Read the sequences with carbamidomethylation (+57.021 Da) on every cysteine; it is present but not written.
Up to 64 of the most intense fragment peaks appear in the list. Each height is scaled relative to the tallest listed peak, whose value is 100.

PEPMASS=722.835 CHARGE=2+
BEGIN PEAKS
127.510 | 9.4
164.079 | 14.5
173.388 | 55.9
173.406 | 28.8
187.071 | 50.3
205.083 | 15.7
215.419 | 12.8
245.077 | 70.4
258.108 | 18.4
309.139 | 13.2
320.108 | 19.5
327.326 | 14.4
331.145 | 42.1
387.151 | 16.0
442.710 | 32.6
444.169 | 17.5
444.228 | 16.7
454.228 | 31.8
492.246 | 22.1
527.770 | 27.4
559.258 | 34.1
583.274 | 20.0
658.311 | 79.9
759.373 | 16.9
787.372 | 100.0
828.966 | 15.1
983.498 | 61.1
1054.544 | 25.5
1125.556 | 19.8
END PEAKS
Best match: CGILN[+0.9840]VEPVAADQ[+0.9840]G (confident)
Monoisotopic mass: 1443.6552 Da; Backbone bonds with an ion: 9 of 13; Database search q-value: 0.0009; Taxon: Ferrimicrobium acidiphilum; Observed mass: 1443.655 Da; Order taken from the database: C1-I3, P8-V9, Q13-G14
Assignments:
BEGIN PEAKS
127.510 | 9.4 (?)
164.079 | 14.5 (?)
173.388 | 55.9 (?)
173.406 | 28.8 (?)
187.071 | 50.3 (y2-H2O)
205.083 | 15.7 (y2)
215.419 | 12.8 (?)
245.077 | 70.4 (internal DQ[+0.9840])
258.108 | 18.4 (internal AAD)
309.139 | 13.2 (?)
320.108 | 19.5 (y3)
327.326 | 14.4 (?)
331.145 | 42.1 (b3)
387.151 | 16.0 (internal AADQ[+0.9840])
442.710 | 32.6 (?)
444.169 | 17.5 (y5-H2O)
444.228 | 16.7 (b4)
454.228 | 31.8 (?)
492.246 | 22.1 (?)
527.770 | 27.4 (?)
559.258 | 34.1 (b5)
583.274 | 20.0 (internal PVAADQ[+0.9840])
658.311 | 79.9 (b6)
759.373 | 16.9 (a7)
787.372 | 100.0 (b7)
828.966 | 15.1 (?)
983.498 | 61.1 (b9)
1054.544 | 25.5 (b10)
1125.556 | 19.8 (b11)
END PEAKS

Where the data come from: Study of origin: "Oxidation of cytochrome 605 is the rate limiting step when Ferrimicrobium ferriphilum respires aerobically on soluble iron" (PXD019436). Origin (species): Ferrimicrobium acidiphilum DSM 19497. Conditions of this sample: run type: fraction series; strain: DSM 19497; material: cells; fraction: basic reverse phase fraction 04. The digestion used trypsin. The fragmentation method was HCD, and the measurements were made on Orbitrap Fusion.